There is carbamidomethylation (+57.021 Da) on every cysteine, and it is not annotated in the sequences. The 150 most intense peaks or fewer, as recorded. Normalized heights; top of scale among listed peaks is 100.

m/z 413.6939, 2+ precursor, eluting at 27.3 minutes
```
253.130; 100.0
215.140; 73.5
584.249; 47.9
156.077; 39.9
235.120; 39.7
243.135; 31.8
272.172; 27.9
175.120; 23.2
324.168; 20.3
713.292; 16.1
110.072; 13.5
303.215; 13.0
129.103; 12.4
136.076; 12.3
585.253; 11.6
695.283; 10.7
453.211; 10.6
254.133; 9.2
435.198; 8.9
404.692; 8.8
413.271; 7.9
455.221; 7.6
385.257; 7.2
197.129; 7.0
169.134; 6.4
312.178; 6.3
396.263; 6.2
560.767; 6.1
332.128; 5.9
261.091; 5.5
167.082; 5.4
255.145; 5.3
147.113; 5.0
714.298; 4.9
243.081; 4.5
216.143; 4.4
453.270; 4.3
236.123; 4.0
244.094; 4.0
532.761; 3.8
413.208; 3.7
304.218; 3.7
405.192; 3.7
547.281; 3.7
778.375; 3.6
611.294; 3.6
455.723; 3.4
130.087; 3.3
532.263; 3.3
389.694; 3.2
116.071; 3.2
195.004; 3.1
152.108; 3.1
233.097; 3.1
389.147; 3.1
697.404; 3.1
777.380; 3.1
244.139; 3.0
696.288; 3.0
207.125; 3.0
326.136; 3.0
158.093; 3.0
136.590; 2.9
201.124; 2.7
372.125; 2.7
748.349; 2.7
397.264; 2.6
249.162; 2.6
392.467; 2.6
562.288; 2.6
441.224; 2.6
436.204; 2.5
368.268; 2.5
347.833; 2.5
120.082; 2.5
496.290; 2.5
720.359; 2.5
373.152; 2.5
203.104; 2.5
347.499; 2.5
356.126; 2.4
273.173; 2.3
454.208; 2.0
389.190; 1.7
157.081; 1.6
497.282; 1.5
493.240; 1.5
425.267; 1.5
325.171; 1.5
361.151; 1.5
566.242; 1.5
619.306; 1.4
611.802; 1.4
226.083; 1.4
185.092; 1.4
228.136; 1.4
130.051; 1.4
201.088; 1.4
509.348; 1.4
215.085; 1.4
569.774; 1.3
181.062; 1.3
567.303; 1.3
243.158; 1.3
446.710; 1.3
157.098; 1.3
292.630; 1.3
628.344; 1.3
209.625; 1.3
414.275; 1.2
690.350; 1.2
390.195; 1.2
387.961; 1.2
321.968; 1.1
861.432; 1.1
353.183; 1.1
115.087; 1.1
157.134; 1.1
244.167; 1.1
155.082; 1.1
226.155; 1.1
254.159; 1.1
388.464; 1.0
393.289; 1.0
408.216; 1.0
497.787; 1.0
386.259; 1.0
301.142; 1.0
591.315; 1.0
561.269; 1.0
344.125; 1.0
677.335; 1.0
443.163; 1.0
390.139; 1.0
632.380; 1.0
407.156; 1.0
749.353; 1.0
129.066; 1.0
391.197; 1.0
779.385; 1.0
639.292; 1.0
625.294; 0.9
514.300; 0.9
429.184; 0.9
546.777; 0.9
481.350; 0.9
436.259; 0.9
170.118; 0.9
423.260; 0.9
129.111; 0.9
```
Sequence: LQ(deam)MEAPH
Match probability: 99%
PTMs: deamidation on Q2
Formula: C35H55N9O12S
Monoisotopic mass: 825.3691 Da
Precursor error: +5.0 ppm
Bond coverage: 6 of 6
Source protein: Eukaryotic initiation factor 4A-I (EIF4A1, P60842)
Organism: Homo sapiens
Order taken from the database: none
Fragment assignments: 110.072 -> Imm-H, 156.077 -> y1, 157.081 -> y1 M+1, 201.088 -> int(EA), 215.140 -> a2, 216.143 -> a2 M+1, 233.097 -> int(Q(deam)M-CO), 235.120 -> y2-H2O, 236.123 -> y2-H2O M+1, 243.135 -> b2, 244.139 -> b2 M+1, 253.130 -> y2, 254.133 -> y2 M+1, 261.091 -> int(Q(deam)M), 292.630 -> y5^2, 324.168 -> y3, 325.171 -> y3 M+1, 332.128 -> int(MEA), 404.692 -> precursor-H2O^2, 405.192 -> precursor-H2O^2 M+1, 429.184 -> int(MEAP), 435.198 -> y4-H2O, 436.204 -> y4-H2O M+1, 453.211 -> y4, 566.242 -> y5-H2O, 584.249 -> y5, 585.253 -> y5 M+1, 695.283 -> y6-H2O, 696.288 -> y6-H2O M+1, 713.292 -> y6, 714.298 -> y6 M+1

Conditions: Taxonomy: Homo sapiens. Ion dissociation was performed by HCD.